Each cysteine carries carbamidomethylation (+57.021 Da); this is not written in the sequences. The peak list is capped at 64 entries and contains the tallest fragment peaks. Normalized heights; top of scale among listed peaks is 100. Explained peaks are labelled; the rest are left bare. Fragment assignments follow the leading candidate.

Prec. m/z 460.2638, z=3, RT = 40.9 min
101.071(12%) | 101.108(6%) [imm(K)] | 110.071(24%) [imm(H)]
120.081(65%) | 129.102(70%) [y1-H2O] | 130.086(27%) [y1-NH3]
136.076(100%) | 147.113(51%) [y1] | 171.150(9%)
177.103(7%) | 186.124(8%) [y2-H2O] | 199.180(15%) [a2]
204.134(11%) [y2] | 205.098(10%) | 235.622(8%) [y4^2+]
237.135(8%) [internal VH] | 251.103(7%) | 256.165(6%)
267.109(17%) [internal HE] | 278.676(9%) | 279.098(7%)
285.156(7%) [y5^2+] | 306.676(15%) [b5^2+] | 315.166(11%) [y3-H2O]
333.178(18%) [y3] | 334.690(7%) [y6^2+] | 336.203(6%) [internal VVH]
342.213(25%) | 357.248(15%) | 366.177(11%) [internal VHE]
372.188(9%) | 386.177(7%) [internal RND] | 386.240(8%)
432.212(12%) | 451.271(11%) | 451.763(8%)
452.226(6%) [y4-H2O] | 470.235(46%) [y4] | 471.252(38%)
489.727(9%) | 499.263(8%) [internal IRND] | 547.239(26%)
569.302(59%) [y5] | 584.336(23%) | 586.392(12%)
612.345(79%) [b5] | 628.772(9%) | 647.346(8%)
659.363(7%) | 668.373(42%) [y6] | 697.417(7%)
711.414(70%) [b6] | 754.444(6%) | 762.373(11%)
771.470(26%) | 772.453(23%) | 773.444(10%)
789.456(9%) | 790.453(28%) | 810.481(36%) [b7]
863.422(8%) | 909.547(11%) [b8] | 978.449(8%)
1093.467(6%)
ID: LIRNDVVVHEGK
Estimated probability: 99%
Modifications: none | Elemental formula: C60H103N19O18 | Order taken from the database: L1-D5
Likely co-fragmented peptide: AGKDVLYDDTDDRAGTK [z=4] - b4 372.188, b5 471.252, b6 584.336, y6 647.346, y7 762.373, y8 863.422, y9 978.449, y10 1093.467

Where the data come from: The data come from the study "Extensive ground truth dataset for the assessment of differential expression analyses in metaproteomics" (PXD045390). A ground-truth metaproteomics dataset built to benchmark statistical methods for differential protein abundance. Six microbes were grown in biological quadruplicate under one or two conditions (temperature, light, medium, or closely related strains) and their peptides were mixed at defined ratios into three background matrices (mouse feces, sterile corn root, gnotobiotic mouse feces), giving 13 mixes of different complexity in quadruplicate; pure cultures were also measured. Digestion enzyme: trypsin. Instrument: Orbitrap Exploris 480, HCD.